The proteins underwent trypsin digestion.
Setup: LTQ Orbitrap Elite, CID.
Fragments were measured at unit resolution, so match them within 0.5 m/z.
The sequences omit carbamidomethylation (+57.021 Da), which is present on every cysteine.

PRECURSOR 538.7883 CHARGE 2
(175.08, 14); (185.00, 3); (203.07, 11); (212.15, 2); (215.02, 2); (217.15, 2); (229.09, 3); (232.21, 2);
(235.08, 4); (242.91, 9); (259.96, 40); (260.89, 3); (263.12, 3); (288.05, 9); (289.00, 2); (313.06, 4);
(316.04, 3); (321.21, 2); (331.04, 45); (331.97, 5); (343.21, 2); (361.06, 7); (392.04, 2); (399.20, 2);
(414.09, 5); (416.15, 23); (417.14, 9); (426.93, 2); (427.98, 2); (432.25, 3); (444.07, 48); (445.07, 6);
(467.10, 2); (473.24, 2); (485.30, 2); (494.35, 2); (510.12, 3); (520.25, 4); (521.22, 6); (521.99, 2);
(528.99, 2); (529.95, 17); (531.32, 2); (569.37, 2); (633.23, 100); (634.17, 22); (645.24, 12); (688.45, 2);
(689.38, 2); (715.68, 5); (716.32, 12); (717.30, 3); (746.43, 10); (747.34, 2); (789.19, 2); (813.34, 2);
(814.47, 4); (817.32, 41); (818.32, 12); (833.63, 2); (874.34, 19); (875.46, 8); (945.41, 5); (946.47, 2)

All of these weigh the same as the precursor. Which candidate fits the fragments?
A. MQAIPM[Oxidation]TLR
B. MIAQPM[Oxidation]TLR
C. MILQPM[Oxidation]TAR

MQAIPM[Oxidation]TLR, listed as A.

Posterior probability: 99%
Ions assigned: 175.08 [y1+] | 242.91 [b2-NH3+] | 259.96 [b2+] | 288.05 [y2+] | 313.06 [b3-H2O+] | 331.04 [b3+] | 416.15 [a4+] | 444.07 [b4+] | 445.07 [b4+ iso1] | 473.24 [y8++] | 529.95 [p-H2O++] | 633.23 [y5+] | 634.17 [y5+ iso1] | 746.43 [y6+] | 747.34 [y6+ iso1] | 817.32 [y7+] | 818.32 [y7+ iso1] | 874.34 [a8+] | 945.41 [y8+] | 946.47 [y8+ iso1]